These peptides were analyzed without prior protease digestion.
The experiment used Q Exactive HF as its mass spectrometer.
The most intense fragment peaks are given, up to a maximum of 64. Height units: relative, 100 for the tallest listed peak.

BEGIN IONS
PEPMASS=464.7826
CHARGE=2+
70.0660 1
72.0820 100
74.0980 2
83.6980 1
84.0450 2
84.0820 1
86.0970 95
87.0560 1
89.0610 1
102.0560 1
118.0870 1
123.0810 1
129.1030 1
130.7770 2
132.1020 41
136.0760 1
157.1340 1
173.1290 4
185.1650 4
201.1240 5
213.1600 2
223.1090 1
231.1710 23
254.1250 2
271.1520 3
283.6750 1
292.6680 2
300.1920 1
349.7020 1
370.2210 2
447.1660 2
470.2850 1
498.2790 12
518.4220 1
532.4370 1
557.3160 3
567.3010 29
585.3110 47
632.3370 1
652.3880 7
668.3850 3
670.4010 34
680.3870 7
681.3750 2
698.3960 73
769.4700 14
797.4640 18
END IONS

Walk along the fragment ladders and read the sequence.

With m/z 464.7826 and charge 2+, the precursor has a neutral mass of 927.551 Da.

The b ions, taken from the N-terminus, build up from a proton (1.007):
b2 271.1520: +270.1447 = maybe N + R; order not shown
b3 370.2210: +99.0690 = V
b4 498.2790: +128.0580 = Q
b5 585.3110: +87.0320 = S
b6 698.3960: +113.0850 = L/I
b7 797.4640: +99.0680 = V
Remaining mass between the last b ion and MH+ - H2O: 113.08 = L/I

These steps get as far as [gap 270.1447]VQSLVL, leaving the gaps open. L stands for leucine or isoleucine, which have the same mass.

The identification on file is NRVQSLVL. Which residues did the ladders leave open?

NR weighs 270.144, for the gap of 270.1447.
Calculated mass 927.550 Da; observed 927.551 Da.

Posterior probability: 0.99
Explained peaks: Imm-V at 72.0820; Imm-L/I at 86.0970; b6 at 698.3960; b5 at 585.3110; y1 at 132.1020; a6 at 670.4010; b5-H2O at 567.3010; y2 at 231.1710; b7 at 797.4640; a7 at 769.4700; b4 at 498.2790; b6-H2O at 680.3870; SL internal at 201.1240; SL-CO internal at 173.1290; a5 at 557.3160; b2 at 271.1520; b3 at 370.2210; b6-NH3 at 681.3750; b2-NH3 at 254.1250; y2-H2O at 213.1600; Imm-Q-NH3 at 84.0450; b6 2+ at 349.7020; a4 at 470.2850; SLV internal at 300.1920; a1 at 87.0560